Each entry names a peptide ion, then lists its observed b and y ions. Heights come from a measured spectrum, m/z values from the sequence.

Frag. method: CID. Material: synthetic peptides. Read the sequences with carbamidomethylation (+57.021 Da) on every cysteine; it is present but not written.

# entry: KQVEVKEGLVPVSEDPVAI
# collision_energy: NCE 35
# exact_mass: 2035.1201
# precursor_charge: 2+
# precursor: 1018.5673
[399.26,11%] "y4+"
[485.27,2%] "b4+"
[514.29,2%] "y5+"
[584.34,6%] "b5+"
[712.44,5%] "b6+"
[730.36,3%] "y7+"
[819.44,19%] "b15++"
[841.48,3%] "b7+"
[867.97,4%] "b16++"
[898.50,1%] "b8+"
[917.50,20%] "b17++"
[926.48,71%] "y9+"
[953.02,28%] "b18++"
[954.52,2%] "y18++"
[1025.55,2%] "y10+"
[1110.65,100%] "b10+"
[1195.66,3%] "y12+"
[1207.70,2%] "b11+"
[1306.77,13%] "b12+"
[1324.70,2%] "y13+"
[1393.80,2%] "b13+"
[1452.79,5%] "y14+"
[1522.85,4%] "b14+"
[1551.86,3%] "y15+"
[1637.87,26%] "b15+"
[1680.91,1%] "y16+"
[1779.97,2%] "y17+"

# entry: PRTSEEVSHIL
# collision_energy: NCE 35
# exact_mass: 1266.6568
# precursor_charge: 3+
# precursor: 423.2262
[132.10,8%] "y1+"
[221.62,5%] "b4++"
[245.19,16%] "y2+"
[254.16,6%] "b2+"
[284.68,24%] "y5++"
[286.15,45%] "b5++"
[349.20,5%] "y6++"
[350.67,80%] "b6++"
[355.21,6%] "b3+"
[382.24,10%] "y3+"
[400.20,52%] "b7++"
[413.72,60%] "y7++"
[442.24,10%] "b4+"
[443.72,4%] "b8++"
[469.28,83%] "y4+"
[507.76,2%] "y9++"
[512.25,86%] "b9++"
[568.35,100%] "y5+"
[571.28,28%] "b5+"
[585.81,8%] "y10++"
[697.39,21%] "y6+"
[700.33,42%] "b6+"

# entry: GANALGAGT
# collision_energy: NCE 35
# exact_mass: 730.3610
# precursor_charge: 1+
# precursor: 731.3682
[314.15,7%] "b4+"
[418.23,17%] "y5+"
[427.23,45%] "b5+"
[484.25,20%] "b6+"
[489.27,7%] "y6+"
[555.29,90%] "b7+"
[603.31,10%] "y7+"
[612.31,100%] "b8+"
[674.35,3%] "y8+"

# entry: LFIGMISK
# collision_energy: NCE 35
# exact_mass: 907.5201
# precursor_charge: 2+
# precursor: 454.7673
[234.14,5%] "y2+"
[261.16,43%] "b2+"
[324.69,2%] "y6++"
[347.23,2%] "y3+"
[374.24,7%] "b3+"
[398.23,2%] "y7++"
[431.27,1%] "b4+"
[478.27,1%] "y4+"
[535.29,25%] "y5+"
[562.31,2%] "b5+"
[648.37,100%] "y6+"
[675.39,2%] "b6+"
[762.42,1%] "b7+"
[795.44,5%] "y7+"

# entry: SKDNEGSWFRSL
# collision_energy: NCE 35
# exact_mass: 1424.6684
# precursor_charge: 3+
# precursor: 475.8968
[219.13,9%] "y2+"
[261.66,6%] "y4++"
[287.63,3%] "b5++"
[316.14,6%] "b6++"
[354.70,58%] "y5++"
[359.65,15%] "b7++"
[375.24,30%] "y3+"
[398.21,45%] "y6++"
[426.72,24%] "y7++"
[445.20,15%] "b4+"
[452.69,70%] "b8++"
[522.30,100%] "y4+"
[526.23,9%] "b9++"
[574.25,6%] "b5+"
[604.28,15%] "b10++"
[605.78,12%] "y10++"
[631.27,6%] "b6+"
[647.79,33%] "b11++"
[708.38,27%] "y5+"
[718.30,21%] "b7+"
[795.41,9%] "y6+"

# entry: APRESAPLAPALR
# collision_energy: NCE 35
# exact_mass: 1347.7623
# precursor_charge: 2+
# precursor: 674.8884
[288.20,4%] "y2+"
[325.20,14%] "b3+"
[355.19,3%] "b7++"
[359.24,2%] "y3+"
[369.24,2%] "y7++"
[411.73,4%] "b8++"
[447.25,6%] "b9++"
[454.24,11%] "b4+"
[456.29,38%] "y4+"
[495.77,12%] "b10++"
[527.33,16%] "y5+"
[531.29,7%] "b11++"
[541.27,7%] "b5+"
[587.83,3%] "b12++"
[590.84,89%] "y11++"
[612.31,19%] "b6+"
[639.37,22%] "y12++"
[640.41,9%] "y6+"
[709.36,3%] "b7+"
[737.47,99%] "y7+"
[808.50,28%] "y8+"
[822.45,26%] "b8+"
[893.48,100%] "b9+"
[895.54,56%] "y9+"
[990.54,2%] "b10+"
[1024.58,61%] "y10+"
[1061.57,19%] "b11+"
[1174.66,41%] "b12+"

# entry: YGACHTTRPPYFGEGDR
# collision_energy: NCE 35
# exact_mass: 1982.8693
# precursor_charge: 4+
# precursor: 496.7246
[175.12,2%] "y1+"
[221.09,3%] "b2+"
[267.12,2%] "y5++"
[295.11,1%] "b5++"
[340.65,4%] "y6++"
[347.17,8%] "y3+"
[435.53,3%] "b11+++"
[465.89,1%] "y12+++"
[470.71,1%] "y8++"
[476.21,6%] "y4+"
[484.56,9%] "b12+++"
[503.56,2%] "b13+++"
[511.58,2%] "y13+++"
[533.23,16%] "y5+"
[546.58,3%] "b14+++"
[565.58,5%] "b15+++"
[571.26,2%] "b10++"
[589.22,16%] "b5+"
[603.93,2%] "b16+++"
[607.61,100%] "y16+++"
[647.81,5%] "y11++"
[652.80,26%] "b11++"
[680.30,3%] "y6+"
[698.34,7%] "y12++"
[726.33,7%] "b12++"
[754.84,5%] "b13++"
[766.87,2%] "y13++"
[819.36,1%] "b14++"

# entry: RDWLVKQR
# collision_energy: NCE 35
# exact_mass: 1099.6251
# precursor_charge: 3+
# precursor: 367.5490
[175.12,14%] "y1+"
[216.14,9%] "y3++"
[229.61,3%] "b3++"
[265.67,21%] "y4++"
[272.14,95%] "b2+"
[286.15,9%] "b4++"
[303.18,51%] "y2+"
[322.22,8%] "y5++"
[335.69,4%] "b5++"
[399.73,3%] "b6++"
[415.26,81%] "y6++"
[431.27,100%] "y3+"
[458.21,24%] "b3+"
[463.76,4%] "b7++"
[472.77,19%] "y7++"
[530.34,53%] "y4+"
[571.30,66%] "b4+"
[643.42,4%] "y5+"
[670.37,21%] "b5+"
[798.46,1%] "b6+"

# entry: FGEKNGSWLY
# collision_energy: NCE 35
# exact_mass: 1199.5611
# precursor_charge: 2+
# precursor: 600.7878
[182.08,13%] "y1+"
[205.10,5%] "b2+"
[295.17,24%] "y2+"
[334.14,8%] "b3+"
[453.71,24%] "b8++"
[462.23,8%] "b4+"
[481.24,11%] "y3+"
[498.74,3%] "y8++"
[510.25,100%] "b9++"
[527.25,1%] "y9++"
[568.28,4%] "y4+"
[576.28,9%] "b5+"
[633.30,5%] "b6+"
[720.33,10%] "b7+"
[739.34,5%] "y6+"
[867.44,9%] "y7+"
[906.41,66%] "b8+"
[996.48,5%] "y8+"
[1019.49,53%] "b9+"
[1053.50,4%] "y9+"

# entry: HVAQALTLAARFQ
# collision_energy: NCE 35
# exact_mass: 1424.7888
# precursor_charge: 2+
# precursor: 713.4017
[237.13,49%] "b2+"
[294.14,11%] "y2+"
[308.17,8%] "b3+"
[417.75,3%] "b8++"
[436.23,14%] "b4+"
[450.25,24%] "y3+"
[453.26,3%] "b9++"
[507.27,27%] "b5+"
[521.28,43%] "y4+"
[559.82,3%] "y10++"
[566.83,22%] "b11++"
[592.32,65%] "y5+"
[595.34,5%] "y11++"
[620.35,35%] "b6+"
[640.37,8%] "b12++"
[705.40,100%] "y6+"
[721.40,8%] "b7+"
[806.45,46%] "y7+"
[834.48,22%] "b8+"
[905.52,19%] "b9+"
[919.54,32%] "y8+"
[976.56,14%] "b10+"
[990.57,22%] "y9+"
[1118.63,14%] "y10+"
[1132.66,14%] "b11+"
[1189.67,54%] "y11+"

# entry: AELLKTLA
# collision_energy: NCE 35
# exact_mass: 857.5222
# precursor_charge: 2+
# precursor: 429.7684
[201.09,10%] "b2+"
[203.14,100%] "y2+"
[314.17,5%] "b3+"
[329.73,12%] "y6++"
[385.24,48%] "b7++"
[394.25,12%] "y7++"
[545.37,27%] "y5+"
[656.40,8%] "b6+"
[658.45,15%] "y6+"
[769.48,22%] "b7+"

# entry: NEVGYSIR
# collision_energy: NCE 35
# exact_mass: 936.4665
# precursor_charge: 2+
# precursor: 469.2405
[175.12,2%] "y1+"
[244.09,54%] "b2+"
[288.20,3%] "y2+"
[298.16,2%] "y5++"
[343.16,59%] "b3+"
[375.24,14%] "y3+"
[400.18,7%] "b4+"
[412.22,3%] "y7++"
[538.30,9%] "y4+"
[563.25,7%] "b5+"
[595.32,96%] "y5+"
[650.28,1%] "b6+"
[694.39,100%] "y6+"

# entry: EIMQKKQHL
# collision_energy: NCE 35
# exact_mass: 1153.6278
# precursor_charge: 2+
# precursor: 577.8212
[243.13,5%] "b2+"
[269.16,10%] "y2+"
[379.72,5%] "b6++"
[391.24,10%] "y6++"
[456.76,28%] "y7++"
[512.27,100%] "b8++"
[513.30,21%] "y8++"
[525.31,15%] "y4+"
[630.33,3%] "b5+"
[653.41,18%] "y5+"
[758.42,5%] "b6+"
[781.47,8%] "y6+"
[886.48,8%] "b7+"
[912.51,10%] "y7+"